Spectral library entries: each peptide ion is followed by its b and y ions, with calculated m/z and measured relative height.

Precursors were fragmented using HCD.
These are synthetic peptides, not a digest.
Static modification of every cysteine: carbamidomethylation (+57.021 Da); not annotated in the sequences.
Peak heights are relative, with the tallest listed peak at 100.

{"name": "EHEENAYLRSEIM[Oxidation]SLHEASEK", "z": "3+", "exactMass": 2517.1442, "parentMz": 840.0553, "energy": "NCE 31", "moz": [267.109, 1126.529, 396.151, 813.410, 1062.007, 700.326, 434.225, 823.414, 997.486, 563.267, 147.113, 363.187, 904.946, 940.465, 766.872, 276.155], "height": [100, 77, 44, 42, 40, 32, 30, 28, 25, 23, 15, 14, 14, 11, 11, 6], "label": ["b_2+", "y_19++", "b_3+", "y_7+", "y_18++", "y_6+", "y_4+", "y_14++", "y_17++", "y_5+", "y_1+", "y_3+", "y_15++", "y_16++", "y_13++", "y_2+"]}

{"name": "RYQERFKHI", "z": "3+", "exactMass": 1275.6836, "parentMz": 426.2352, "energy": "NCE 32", "moz": [504.772, 132.102, 269.161, 573.302, 367.191, 577.273, 440.725], "height": [100, 22, 20, 19, 14, 12, 12], "label": ["b_7++", "y_1+", "y_2+", "b_8++", "b_5++", "b_4+", "b_6++"]}

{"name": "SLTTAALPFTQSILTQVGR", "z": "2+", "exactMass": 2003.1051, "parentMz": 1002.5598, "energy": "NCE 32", "moz": [1346.743, 1459.827, 1530.864, 545.293, 1102.621, 673.875, 560.315, 873.515, 1001.574, 673.399, 474.256, 201.123, 1249.690, 232.140, 459.267, 1601.901, 658.377, 302.171, 786.483, 331.209, 730.417, 175.119], "height": [100, 14, 8, 7, 5, 4, 4, 4, 4, 3, 3, 3, 3, 2, 2, 2, 2, 2, 2, 2, 2, 1], "label": ["y_12+", "y_13+", "y_14+", "b_6+", "y_10+", "y_12++", "y_5+", "y_8+", "y_9+", "y_6+", "b_5+", "b_2+", "y_11+", "y_2+", "y_4+", "y_15+", "b_7+", "b_3+", "y_7+", "y_3+", "y_13++", "y_1+"]}

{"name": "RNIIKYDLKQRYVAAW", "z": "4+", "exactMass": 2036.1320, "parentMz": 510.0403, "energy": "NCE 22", "moz": [611.688, 205.097, 588.009, 452.256, 276.134, 564.330, 567.825, 497.319, 384.235, 770.917, 706.870, 572.846, 531.307, 347.171, 508.798, 394.742, 476.953, 881.510, 136.079, 903.505, 447.235, 511.283, 893.463, 249.163, 514.281, 424.919, 271.151, 471.582, 313.211, 446.240], "height": [100, 58, 28, 20, 15, 7, 7, 3, 2, 1, 1, 1, 1, 1, 1, 1, 1, 1, 1, 1, 1, 1, 1, 1, 1, 1, 1, 1, 1, 1], "label": ["b_15+++", "y_1+", "b_14+++", "b_7++", "y_2+", "b_13+++", "y_9++", "b_4+", "b_3+", "y_12++", "y_11++", "b_9++", "b_12+++", "y_3+", "b_8++", "b_6++", "b_11+++", "b_14++", "b_2++", "b_7+", "y_7++", "y_8++", "y_7+", "b_4++", "y_12+++", "b_10+++", "b_2+", "y_11+++", "b_5++", "y_4+"]}

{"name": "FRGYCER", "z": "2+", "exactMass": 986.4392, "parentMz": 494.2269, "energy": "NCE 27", "moz": [684.277, 684.292, 175.119, 813.335, 304.177, 840.378, 524.262, 420.693, 627.255], "height": [100, 100, 97, 93, 19, 11, 9, 9, 4], "label": ["y_5+", "b_5+", "y_1+", "b_6+", "b_2+", "y_6+", "b_4+", "y_6++", "y_4+"]}

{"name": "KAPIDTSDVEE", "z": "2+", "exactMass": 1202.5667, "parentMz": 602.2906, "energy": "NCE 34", "moz": [148.060, 828.410, 927.478, 525.303, 277.103, 410.276, 200.139, 1056.521, 626.351, 713.383, 414.709, 313.679, 376.171, 297.192, 1004.442], "height": [100, 75, 32, 18, 16, 13, 12, 11, 5, 4, 3, 2, 2, 2, 1], "label": ["y_1+", "b_8+", "b_9+", "b_5+", "y_2+", "b_4+", "b_2+", "b_10+", "b_6+", "b_7+", "b_8++", "b_6++", "y_3+", "b_3+", "y_9+"]}

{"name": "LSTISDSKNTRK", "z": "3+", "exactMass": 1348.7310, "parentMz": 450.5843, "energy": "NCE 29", "moz": [618.831, 575.315, 147.113, 468.249, 524.791, 935.490, 201.123, 367.219, 733.432, 848.458], "height": [100, 68, 63, 42, 34, 31, 24, 18, 9, 7], "label": ["y_11++", "y_10++", "y_1+", "y_8++", "y_9++", "y_8+", "b_2+", "y_6++", "y_6+", "y_7+"]}